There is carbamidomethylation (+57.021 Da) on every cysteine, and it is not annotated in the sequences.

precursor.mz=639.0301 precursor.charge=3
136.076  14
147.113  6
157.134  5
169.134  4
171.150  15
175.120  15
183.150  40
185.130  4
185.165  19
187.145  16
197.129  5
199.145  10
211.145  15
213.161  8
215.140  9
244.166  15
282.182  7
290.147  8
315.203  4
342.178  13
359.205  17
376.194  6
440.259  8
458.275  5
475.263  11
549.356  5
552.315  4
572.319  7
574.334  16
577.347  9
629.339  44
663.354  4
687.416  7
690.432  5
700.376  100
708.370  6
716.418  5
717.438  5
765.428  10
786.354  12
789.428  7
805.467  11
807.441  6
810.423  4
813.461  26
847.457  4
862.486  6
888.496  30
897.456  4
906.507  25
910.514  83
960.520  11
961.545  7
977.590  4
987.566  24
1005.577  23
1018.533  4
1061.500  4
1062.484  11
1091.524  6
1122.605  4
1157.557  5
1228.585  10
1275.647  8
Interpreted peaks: 175.120: y1+ +R; 359.205: y3+ +PS; 458.275: y4+ +V; 572.319: y5+ +N; 629.339: y6+ +G; 700.376: y7+ +A; 813.461: y8+ +I; 910.514: y9+ +P; 199.145: b2+ +VV; 577.347: b6+; 690.432: b7+ +L; 805.467: b8+ +D; 906.507: b9+ +T; 1005.577: b10+ +V; 342.178: y3-NH3+; 440.259: y4-H2O+; 888.496: b9-H2O+; 987.566: b10-H2O+; 171.150: a2+; 549.356: a6+; 157.134: int. LA-CO; 169.134: int. VP-CO; 183.150: int. PI-CO; 185.130: int. LA; 185.165: int. VL-CO; 197.129: int. VP; 211.145: int. PI; 213.161: int. VL; 282.182: int. PIA; 552.315: int. PIAGNV
First choice: VVLAGHLDTVPIAGNVPSR [0.99]
Modified residues: none
Elemental formula: C85H143N25O25
Calculated mass: 1914.0687 Da
Precursor error: -0.1 ppm
Share of listed intensity explained: 69%
Cleavages seen: 13 of 18
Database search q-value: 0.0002
Source protein: Succinyl-diaminopimelate desuccinylase (dapE3, A0ABY3YYV3)
Residues: 71-89
Measured neutral mass: 1914.068 Da
Order taken from the database: L3-H6, P17-S18

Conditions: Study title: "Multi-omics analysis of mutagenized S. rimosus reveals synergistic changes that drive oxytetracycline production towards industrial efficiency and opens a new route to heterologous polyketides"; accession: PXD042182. The sample was prepared from Streptomyces rimosus subsp. rimosus. For digestion, trypsin was used. The spectra were recorded on Q Exactive HF. Peaks come from MaxQuant's processed lists, in which most multiply charged fragments are given as 1+.